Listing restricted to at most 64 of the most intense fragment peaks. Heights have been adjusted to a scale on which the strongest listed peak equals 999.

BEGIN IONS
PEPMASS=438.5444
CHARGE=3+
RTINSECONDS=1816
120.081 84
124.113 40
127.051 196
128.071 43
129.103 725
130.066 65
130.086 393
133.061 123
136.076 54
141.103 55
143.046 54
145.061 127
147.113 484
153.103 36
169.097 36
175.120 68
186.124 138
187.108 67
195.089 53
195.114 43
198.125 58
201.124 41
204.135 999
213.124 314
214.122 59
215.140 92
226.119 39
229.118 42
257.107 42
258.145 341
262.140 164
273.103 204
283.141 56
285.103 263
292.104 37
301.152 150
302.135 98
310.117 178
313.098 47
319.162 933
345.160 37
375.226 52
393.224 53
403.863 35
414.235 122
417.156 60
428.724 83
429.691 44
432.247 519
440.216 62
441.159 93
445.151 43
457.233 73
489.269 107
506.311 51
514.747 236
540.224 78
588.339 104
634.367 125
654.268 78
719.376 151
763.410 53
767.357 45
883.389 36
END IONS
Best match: [Carbamidomethyl]-DIDGHMVNLDK [65%] / D[Carbamidomethyl]IDGHMVNLDK [5%] / something unlisted [30%]
Too few site-determining ions to place the modification firmly.
Labelled peaks, assuming the first:
ion	m/z
y1-H2O	129.103
y1-NH3	130.086
a1	145.061
y1	147.113
a2	258.145
y2	262.140
int DGH	310.117
int MVN	345.160
y3	375.226
y7^2	428.724
int DGHM	441.159
y8^2	457.233
y4	489.269
y9^2	514.747
y5	588.339
y6	719.376

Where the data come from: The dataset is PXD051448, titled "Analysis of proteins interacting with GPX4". Sampled organism(s): Homo sapiens. The study identifies proteins that interact with GPX4. A375 and 293T cells were infected with lentivirus encoding Flag-GPX4 or empty vector, and Flag-tagged complexes were enriched with anti-Flag magnetic beads and analysed by LC-MS/MS, with the empty vector as pull-down control in each cell line. The sample: strain: A375; material: cell lysate; genotype: empty vector; extract: anti-Flag immunoprecipitation. Protease used: trypsin. Acquisition details: instrument LTQ Orbitrap, fragmentation HCD.